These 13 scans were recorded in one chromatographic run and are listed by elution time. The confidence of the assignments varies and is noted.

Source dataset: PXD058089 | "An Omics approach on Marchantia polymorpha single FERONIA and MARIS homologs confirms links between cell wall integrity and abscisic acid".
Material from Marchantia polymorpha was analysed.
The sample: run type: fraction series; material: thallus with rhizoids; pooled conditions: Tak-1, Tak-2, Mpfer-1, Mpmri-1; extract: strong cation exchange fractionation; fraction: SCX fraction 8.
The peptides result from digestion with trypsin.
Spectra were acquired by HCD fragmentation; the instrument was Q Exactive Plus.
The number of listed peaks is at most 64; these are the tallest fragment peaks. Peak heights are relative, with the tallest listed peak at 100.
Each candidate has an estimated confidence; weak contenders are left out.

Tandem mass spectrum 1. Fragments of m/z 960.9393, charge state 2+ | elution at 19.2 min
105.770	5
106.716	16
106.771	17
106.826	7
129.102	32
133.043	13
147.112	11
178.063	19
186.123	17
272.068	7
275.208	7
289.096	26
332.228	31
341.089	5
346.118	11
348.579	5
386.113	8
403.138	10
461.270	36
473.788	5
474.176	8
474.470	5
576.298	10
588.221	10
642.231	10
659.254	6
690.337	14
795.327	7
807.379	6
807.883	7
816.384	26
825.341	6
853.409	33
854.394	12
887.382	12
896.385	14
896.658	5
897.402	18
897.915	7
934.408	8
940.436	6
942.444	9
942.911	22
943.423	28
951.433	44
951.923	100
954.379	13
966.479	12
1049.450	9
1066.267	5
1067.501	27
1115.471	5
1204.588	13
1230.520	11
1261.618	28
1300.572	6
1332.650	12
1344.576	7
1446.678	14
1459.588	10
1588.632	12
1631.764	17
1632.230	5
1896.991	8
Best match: C(cam)QGGANAGHTIYNDEGKK at M+1 - 99%
Matched peaks: 951.92 [p-NH3++], 951.43 [p-H2O++], 461.27 [y4], 853.41 [y7], 129.10 [y1-H2O], 332.23 [y3], 1261.62 [y11], 289.10 [b2], 816.38 [y16++], 186.12 [int. GK], 1631.76 [y16], 690.34 [y6], 1446.68 [y13], 133.04 [a1], 1204.59 [y10], 954.38 [b10], 887.38 [b17++], 966.48 [y8], 1332.65 [y12], 1588.63 [b15], 1230.52 [b12], 346.12 [b3], 147.11 [y1], 642.23 [b7-NH3], 576.30 [y5], 1459.59 [b14], 403.14 [b4], 588.22 [b6], 1049.45 [b11-H2O], 386.11 [b4-NH3], 474.18 [b5], 272.07 [b2-NH3], 1344.58 [b13], 807.88 [y16-NH3++], 275.21 [y2], 659.25 [b7], 807.38 [y16-H2O++]

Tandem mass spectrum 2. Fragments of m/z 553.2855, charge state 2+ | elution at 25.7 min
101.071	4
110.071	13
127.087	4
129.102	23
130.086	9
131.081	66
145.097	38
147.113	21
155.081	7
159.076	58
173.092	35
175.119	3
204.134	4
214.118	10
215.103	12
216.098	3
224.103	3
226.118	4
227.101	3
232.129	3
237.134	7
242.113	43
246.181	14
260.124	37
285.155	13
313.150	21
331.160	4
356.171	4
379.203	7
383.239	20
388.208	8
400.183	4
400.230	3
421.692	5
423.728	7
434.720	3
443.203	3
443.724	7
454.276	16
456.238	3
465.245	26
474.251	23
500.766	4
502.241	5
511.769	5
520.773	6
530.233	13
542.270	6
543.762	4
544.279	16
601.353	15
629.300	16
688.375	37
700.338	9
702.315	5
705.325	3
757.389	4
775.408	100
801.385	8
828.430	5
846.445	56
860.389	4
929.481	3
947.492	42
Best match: SATASSFAHVK - 99%
Matched peaks: 775.41 [y7], 131.08 [a2], 159.08 [b2], 846.45 [y8], 242.11 [b3-H2O], 947.49 [y9], 145.10 [int. AT-CO], 688.38 [y6], 260.12 [b3], 173.09 [int. AT], 465.25 [y9-H2O++], 129.10 [y1-H2O], 474.25 [y9++], 147.11 [y1], 313.15 [b4-H2O], 383.24 [y3], 454.28 [y4], 544.28 [p-H2O++], 246.18 [y2], 110.07 [Imm-H], 130.09 [y1-NH3], 388.21 [y7++], 379.20 [y7-H2O++], 423.73 [y8++], 155.08 [int. AT-H2O], 237.13 [int. HV], 828.43 [y8-H2O], 421.69 [b9-H2O++], 500.77 [y10-H2O++], 356.17 [int. FAH], 400.18 [b5-H2O], 331.16 [b4], 860.39 [b9], 232.13 [a3], 705.33 [b8-H2O], 929.48 [y9-H2O], 443.20 [int. SFAH]

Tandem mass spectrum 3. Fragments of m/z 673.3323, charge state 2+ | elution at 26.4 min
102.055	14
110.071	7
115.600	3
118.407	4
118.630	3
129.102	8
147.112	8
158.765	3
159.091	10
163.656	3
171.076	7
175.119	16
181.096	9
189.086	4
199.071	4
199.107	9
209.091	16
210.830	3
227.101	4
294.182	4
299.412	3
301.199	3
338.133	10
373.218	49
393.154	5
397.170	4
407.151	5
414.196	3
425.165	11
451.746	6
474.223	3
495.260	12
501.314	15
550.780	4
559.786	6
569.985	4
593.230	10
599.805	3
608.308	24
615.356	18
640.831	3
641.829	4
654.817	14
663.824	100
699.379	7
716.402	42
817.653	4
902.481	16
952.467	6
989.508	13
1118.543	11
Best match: EPESWTNKPTR at M+1 - 99%
Matched peaks: 663.82 [p-H2O++], 373.22 [y3], 716.40 [y6], 608.31 [y10++], 615.36 [y5], 902.48 [y7], 209.09 [b2-H2O], 175.12 [y1], 501.31 [y4], 102.06 [a1], 989.51 [y8], 495.26 [y8++], 425.17 [b4-H2O], 1118.54 [y9], 338.13 [b3-H2O], 159.09 [Imm-W], 199.11 [a2], 699.38 [y6-NH3], 559.79 [y9++], 451.75 [y7++], 550.78 [y9-H2O++], 227.10 [b2]

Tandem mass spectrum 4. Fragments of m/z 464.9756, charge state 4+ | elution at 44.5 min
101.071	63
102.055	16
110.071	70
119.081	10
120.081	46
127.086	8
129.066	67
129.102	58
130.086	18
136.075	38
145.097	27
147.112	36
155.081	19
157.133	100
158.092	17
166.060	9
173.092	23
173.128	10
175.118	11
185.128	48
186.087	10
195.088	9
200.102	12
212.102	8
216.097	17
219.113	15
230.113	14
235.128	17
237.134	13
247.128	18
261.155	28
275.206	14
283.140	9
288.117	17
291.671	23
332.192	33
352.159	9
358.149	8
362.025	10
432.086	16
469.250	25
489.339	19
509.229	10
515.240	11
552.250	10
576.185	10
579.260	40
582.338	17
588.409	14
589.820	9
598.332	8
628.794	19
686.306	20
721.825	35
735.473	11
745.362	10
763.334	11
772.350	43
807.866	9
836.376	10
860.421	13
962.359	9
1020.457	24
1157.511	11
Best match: LAGATADVHC(cam)YDIHANK at M+1 - 99%
Matched peaks: 157.13 [a2], 110.07 [Imm-H], 129.07 [int. AG], 101.07 [int. AG-CO], 129.10 [y1-H2O], 185.13 [b2], 772.35 [y13++], 579.26 [y9++], 136.08 [Imm-Y], 147.11 [y1], 721.83 [y12++], 332.19 [y3], 261.16 [y2], 145.10 [int. AT-CO], 469.25 [y4], 1020.46 [y8], 173.09 [int. AT], 291.67 [y5++], 686.31 [y11++], 155.08 [int. AT-H2O], 628.79 [y10++], 130.09 [y1-NH3], 582.34 [y5], 235.13 [y4++], 158.09 [int. AN-CO], 288.12 [int. TAD], 230.11 [int. GAT], 860.42 [y7], 237.13 [int. VH], 200.10 [int. AGA], 1157.51 [y9], 515.24 [y13+++], 836.38 [y15++], 186.09 [int. AN], 576.19 [int. HC(cam)YD], 807.87 [y14++], 352.16 [int. DVH], 212.10 [int. GAT-H2O]

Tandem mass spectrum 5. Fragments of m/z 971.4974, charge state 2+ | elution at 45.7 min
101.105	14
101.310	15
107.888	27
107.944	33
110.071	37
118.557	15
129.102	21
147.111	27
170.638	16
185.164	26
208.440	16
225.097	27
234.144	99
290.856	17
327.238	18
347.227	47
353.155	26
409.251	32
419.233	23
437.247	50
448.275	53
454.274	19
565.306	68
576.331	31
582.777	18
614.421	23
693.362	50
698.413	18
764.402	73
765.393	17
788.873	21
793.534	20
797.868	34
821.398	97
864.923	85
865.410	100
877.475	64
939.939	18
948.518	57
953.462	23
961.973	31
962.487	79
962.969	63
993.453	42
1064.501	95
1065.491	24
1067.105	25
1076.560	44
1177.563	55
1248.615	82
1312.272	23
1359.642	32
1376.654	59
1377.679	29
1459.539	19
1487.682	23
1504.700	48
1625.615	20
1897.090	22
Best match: VISHQQALAQC(cam)EQTLSK at M+1 - 99%
Matched peaks: 865.41 [y7], 234.14 [y2], 821.40 [y14++], 1064.50 [y9], 864.92 [y15++], 1248.62 [y11], 962.49 [p-NH3++], 764.40 [b7], 565.31 [b5], 877.48 [b8], 1376.65 [y12], 948.52 [b9], 1177.56 [y10], 448.28 [y4], 437.25 [b4], 693.36 [b6], 347.23 [y3], 1076.56 [b10], 993.45 [y8], 110.07 [Imm-H], 797.87 [b14++], 1359.64 [y12-NH3], 409.25 [a4], 961.97 [p-H2O++], 576.33 [y5], 147.11 [y1], 225.10 [int. SH], 353.16 [int. SHQ], 185.16 [a2], 419.23 [b4-H2O], 788.87 [b14-H2O++], 129.10 [y1-H2O]

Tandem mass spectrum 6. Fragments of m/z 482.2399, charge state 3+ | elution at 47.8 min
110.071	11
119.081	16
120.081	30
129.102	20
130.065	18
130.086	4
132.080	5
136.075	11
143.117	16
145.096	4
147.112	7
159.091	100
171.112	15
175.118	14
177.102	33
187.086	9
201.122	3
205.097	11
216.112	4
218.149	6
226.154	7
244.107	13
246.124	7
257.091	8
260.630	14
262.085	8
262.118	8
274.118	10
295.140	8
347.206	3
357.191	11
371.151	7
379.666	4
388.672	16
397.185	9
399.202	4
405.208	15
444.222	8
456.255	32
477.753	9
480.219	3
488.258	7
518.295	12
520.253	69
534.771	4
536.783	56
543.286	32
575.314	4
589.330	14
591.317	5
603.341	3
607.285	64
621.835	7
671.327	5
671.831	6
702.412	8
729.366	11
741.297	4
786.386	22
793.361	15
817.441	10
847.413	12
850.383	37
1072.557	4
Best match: TC(cam)LNHDLAITER at M+2 - 90%
Matched peaks: 405.21 [y3], 175.12 [y1], 589.33 [y5], 518.30 [y4], 110.07 [Imm-H], 817.44 [y7], 477.75 [y8++], 702.41 [y6], 262.09 [b2], 371.15 [b6++], 671.83 [y11++ isotope], 591.32 [y10++], 671.33 [y11++], 741.30 [b6], 534.77 [y9++]

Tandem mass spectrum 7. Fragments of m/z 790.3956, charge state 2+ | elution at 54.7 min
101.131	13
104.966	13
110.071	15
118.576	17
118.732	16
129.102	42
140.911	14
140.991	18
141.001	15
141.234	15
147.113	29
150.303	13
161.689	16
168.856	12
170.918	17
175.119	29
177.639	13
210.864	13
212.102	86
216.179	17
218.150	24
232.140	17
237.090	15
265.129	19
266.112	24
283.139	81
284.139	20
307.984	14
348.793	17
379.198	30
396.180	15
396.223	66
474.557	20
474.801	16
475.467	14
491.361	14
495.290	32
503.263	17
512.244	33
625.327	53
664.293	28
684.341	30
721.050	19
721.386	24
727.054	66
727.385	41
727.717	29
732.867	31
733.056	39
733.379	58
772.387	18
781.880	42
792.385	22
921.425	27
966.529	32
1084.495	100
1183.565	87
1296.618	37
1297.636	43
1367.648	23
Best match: NPALVYEKADEMAK at M+1 - 99%
Matched peaks: 1084.50 [y9], 1183.57 [y10], 212.10 [b2], 283.14 [b3], 396.22 [b4], 129.10 [y1-H2O], 495.29 [b5], 732.87 [y13++], 684.34 [y12++], 379.20 [b4-NH3], 147.11 [y1], 664.29 [y6], 921.43 [y8], 218.15 [y2], 266.11 [b3-NH3], 792.39 [y7], 265.13 [b3-H2O]

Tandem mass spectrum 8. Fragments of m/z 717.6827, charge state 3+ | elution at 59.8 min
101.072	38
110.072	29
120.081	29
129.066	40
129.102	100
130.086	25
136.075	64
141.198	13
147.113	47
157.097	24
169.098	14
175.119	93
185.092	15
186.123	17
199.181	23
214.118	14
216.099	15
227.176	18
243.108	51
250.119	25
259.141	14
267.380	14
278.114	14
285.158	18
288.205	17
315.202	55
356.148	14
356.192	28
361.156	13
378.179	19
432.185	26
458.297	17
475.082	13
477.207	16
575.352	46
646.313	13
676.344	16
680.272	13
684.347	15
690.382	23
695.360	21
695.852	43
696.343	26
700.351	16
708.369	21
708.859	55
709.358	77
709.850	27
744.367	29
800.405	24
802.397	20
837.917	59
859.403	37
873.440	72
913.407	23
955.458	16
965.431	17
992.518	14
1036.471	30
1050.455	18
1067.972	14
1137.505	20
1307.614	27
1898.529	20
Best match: GANYAANVVIQHSSC(cam)TYPAK - 99%
Matched peaks: 129.10 [y1-H2O], 873.44 [y16++], 136.08 [Imm-Y], 837.92 [y15++], 315.20 [y3], 243.11 [b3], 147.11 [y1], 695.85 [y12++], 129.07 [b2], 101.07 [a2], 110.07 [Imm-H], 356.19 [int. AANV], 130.09 [y1-NH3], 913.41 [y8], 802.40 [y14++], 285.16 [int. ANV], 1050.46 [y9], 477.21 [b5], 646.31 [y11++]

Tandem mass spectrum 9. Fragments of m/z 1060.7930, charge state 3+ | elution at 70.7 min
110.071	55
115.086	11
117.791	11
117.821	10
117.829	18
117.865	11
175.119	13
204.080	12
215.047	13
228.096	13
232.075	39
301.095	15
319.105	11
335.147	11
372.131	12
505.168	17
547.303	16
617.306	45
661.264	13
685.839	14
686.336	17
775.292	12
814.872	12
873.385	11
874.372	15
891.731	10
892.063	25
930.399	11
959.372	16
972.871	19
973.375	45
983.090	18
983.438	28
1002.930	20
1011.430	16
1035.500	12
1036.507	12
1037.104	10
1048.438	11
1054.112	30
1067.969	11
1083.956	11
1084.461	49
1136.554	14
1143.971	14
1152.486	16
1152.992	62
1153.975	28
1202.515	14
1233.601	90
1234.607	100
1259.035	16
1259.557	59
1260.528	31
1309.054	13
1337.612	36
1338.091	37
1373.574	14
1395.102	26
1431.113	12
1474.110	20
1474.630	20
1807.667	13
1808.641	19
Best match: AC(cam)SADGVNVHYMEDEEHPTGTC(cam)AVLVC(cam)R at M+3 - 99%
Matched peaks: 1234.61 [y11 isotope], 1233.60 [y11], 1152.99 [y19++ isotope], 110.07 [Imm-H], 1084.46 [y18++ isotope], 973.38 [b17++ isotope], 617.31 [y11++], 232.08 [b2], 1054.11 [p-NH3+++], 983.44 [a10], 972.87 [b17++], 505.17 [b5], 686.34 [y12++ isotope], 547.30 [y4], 1259.04 [y21++], 1152.49 [y19++], 1011.43 [b10], 874.37 [b9], 301.10 [b3-H2O], 685.84 [y12++], 1143.97 [y19-NH3++], 1136.55 [y10], 175.12 [y1], 1807.67 [b16], 661.26 [b7], 204.08 [a2], 814.87 [y14++], 372.13 [b4-H2O], 1036.51 [y9 isotope], 775.29 [b8], 1035.50 [y9], 319.11 [b3], 1083.96 [y18++], 335.15 [y2]

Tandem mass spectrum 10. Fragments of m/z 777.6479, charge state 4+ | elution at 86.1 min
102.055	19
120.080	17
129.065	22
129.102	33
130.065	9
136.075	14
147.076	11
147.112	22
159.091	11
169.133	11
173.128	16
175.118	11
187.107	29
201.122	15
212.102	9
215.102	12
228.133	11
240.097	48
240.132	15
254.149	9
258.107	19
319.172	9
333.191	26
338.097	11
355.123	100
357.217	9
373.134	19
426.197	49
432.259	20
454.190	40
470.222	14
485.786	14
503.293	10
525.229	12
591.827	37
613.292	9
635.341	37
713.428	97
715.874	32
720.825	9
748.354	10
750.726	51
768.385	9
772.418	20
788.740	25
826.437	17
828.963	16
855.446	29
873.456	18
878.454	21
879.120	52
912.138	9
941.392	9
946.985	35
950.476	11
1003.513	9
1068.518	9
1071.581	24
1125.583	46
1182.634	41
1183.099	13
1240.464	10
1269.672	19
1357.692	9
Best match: EQDVASLNPFLHANMGISPDEKPLAISGR at M+1 - 90%; EQDVASLN(deam)PFLHANMGISPDEKPLAISGR - 10%
Matched peaks for the leading candidate: 355.12 [b3-H2O], 713.43 [y7], 879.12 [y25+++], 750.73 [y21+++], 240.10 [b2-H2O], 1125.58 [y21++], 1182.63 [y11], 454.19 [b4-H2O], 635.34 [y12++], 591.83 [y11++], 946.99 [y18++], 187.11 [int. DV-CO], 855.45 [y24+++], 788.74 [y22+++], 878.45 [y17++], 432.26 [y4], 258.11 [b2], 102.06 [a1], 373.13 [b3], 1269.67 [y12], 826.44 [y23+++], 120.08 [Imm-F], 173.13 [int. SL-CO], 201.12 [int. SL], 470.22 [int. PDEK], 485.79 [y9++], 215.10 [int. DV], 525.23 [b5-H2O], 228.13 [int. LN], 175.12 [y1], 950.48 [y27+++], 503.29 [y5], 212.10 [int. NP], 357.22 [y7++], 1003.51 [y19++], 319.17 [y3], 912.14 [y26+++]

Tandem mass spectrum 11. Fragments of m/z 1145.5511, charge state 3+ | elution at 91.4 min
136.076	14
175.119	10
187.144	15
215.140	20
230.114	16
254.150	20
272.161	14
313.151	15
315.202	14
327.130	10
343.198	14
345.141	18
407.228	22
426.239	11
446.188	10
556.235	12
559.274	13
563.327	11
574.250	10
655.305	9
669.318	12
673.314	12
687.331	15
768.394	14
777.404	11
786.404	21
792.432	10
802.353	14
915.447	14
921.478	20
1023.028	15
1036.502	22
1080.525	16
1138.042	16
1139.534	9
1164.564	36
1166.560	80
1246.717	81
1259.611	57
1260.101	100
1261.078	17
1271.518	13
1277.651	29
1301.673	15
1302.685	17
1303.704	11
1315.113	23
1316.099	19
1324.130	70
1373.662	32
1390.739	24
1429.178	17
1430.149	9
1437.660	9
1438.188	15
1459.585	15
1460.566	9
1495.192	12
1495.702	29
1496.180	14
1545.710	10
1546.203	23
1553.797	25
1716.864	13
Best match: ITGATDQVEWGDDNTLYYLIQDETQRPYK at M+2 - 99%
Matched peaks: 1166.56 [y19++], 1324.13 [y21++], 1259.61 [y20++], 1164.56 [y9], 1373.66 [y22++], 1277.65 [y10], 1495.70 [y24++ isotope], 1553.80 [y12], 1390.74 [y11], 1315.11 [y21-H2O++], 1546.20 [y25++ isotope], 1036.50 [y8], 407.23 [y3], 786.40 [b8], 254.15 [b3-H2O], 215.14 [b2], 921.48 [y7], 345.14 [int. TDQ], 1429.18 [y23-NH3++], 1080.53 [y17++], 1138.04 [y18++], 230.11 [int. TQ], 687.33 [b7], 187.14 [a2], 1023.03 [y16++], 915.45 [b9], 315.20 [a4], 343.20 [b4], 272.16 [b3], 768.39 [b8-H2O], 136.08 [Imm-Y], 559.27 [b6], 1716.86 [y13], 1495.19 [y24++], 669.32 [b7-H2O], 777.40 [y12++], 563.33 [y4], 426.24 [b5-H2O], 1545.71 [y25++], 327.13 [int. TDQ-H2O], 792.43 [y6], 1437.66 [y23++]

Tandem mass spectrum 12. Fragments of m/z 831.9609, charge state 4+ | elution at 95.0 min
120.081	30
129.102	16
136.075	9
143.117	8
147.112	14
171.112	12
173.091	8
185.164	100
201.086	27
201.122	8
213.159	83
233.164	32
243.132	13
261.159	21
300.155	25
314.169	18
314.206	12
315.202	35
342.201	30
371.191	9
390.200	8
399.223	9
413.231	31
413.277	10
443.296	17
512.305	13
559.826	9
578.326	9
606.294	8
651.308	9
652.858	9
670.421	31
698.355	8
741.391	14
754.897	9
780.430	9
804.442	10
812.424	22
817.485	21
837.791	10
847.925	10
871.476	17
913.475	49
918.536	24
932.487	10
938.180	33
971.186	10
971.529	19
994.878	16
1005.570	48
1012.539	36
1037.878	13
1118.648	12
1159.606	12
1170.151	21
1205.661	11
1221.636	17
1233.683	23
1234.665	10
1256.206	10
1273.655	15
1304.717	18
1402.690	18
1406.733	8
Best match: VLEAVAETTAPLRPTEDLLADISTFGAVKPAK at M+1 - 99%
Matched peaks: 185.16 [a2], 213.16 [b2], 1005.57 [y10], 315.20 [y3], 938.18 [y27+++], 670.42 [y7], 413.23 [b4], 342.20 [b3], 120.08 [Imm-F], 201.09 [int. EA], 300.16 [int. EAV], 918.54 [y9], 1233.68 [y12], 1170.15 [y22++], 817.49 [y8], 1304.72 [y13], 314.17 [int. LEA], 443.30 [y4], 871.48 [y25+++], 994.88 [y29+++], 129.10 [y1-H2O], 147.11 [y1], 512.31 [b5], 243.13 [int. LE], 1037.88 [y30+++], 171.11 [int. AV], 1118.65 [y11], 314.21 [a3], 1205.66 [y23++], 1256.21 [y24++], 971.19 [y28+++], 837.79 [y24+++], 652.86 [y13++], 559.83 [y11++], 780.43 [y22+++], 371.19 [int. EAVA], 1406.73 [y27++], 173.09 [int. TA], 143.12 [int. AV-CO], 201.12 [y2-NH3]

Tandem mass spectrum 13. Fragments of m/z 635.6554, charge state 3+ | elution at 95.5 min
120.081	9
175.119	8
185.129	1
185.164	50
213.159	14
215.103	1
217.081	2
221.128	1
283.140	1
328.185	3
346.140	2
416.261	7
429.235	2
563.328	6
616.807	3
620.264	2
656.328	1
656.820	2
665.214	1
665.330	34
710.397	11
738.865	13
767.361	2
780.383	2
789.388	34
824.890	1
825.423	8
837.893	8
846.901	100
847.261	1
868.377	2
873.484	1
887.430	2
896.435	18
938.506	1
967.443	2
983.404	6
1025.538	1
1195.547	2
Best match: no reliable match